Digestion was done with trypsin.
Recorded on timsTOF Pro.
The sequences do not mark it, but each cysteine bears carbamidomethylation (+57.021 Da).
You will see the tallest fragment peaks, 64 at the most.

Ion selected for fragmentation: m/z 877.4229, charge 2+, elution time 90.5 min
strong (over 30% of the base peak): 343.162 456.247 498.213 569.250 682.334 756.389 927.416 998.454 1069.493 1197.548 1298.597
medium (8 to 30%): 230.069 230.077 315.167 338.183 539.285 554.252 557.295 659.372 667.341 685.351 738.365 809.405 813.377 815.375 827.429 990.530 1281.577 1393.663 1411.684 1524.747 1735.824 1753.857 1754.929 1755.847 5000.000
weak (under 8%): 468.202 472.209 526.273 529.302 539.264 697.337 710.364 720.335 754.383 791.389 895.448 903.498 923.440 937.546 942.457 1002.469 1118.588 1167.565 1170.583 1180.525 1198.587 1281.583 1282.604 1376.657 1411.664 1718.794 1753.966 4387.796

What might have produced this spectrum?
DNIITQAANMLACYR (prob. 99%)

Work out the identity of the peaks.
338.183 -> y2, 498.213 -> y3, 569.250 -> y4, 682.334 -> y5, 813.377 -> y6, 927.416 -> y7, 998.454 -> y8, 1069.493 -> y9, 1197.548 -> y10, 1298.597 -> y11, 1411.684 -> y12, 230.077 -> b2, 343.162 -> b3, 456.247 -> b4, 557.295 -> b5, 685.351 -> b6, 756.389 -> b7, 827.429 -> b8, 1180.525 -> y10-NH3, 1281.577 -> y11-NH3, 1393.663 -> y12-H2O, 697.337 -> y12-H2O^2, 539.285 -> b5-H2O, 667.341 -> b6-H2O, 315.167 -> a3, 529.302 -> a5

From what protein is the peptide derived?
Protein transport protein Sec24C (XAT740_LOCUS9332, A0A814BGC8, Adineta ricciae), residues 841 to 855 (shared; other genes: 9).

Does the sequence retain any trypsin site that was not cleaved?
No, none.

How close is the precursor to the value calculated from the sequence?
+1.4 ppm, based on a calculated m/z of 877.4216.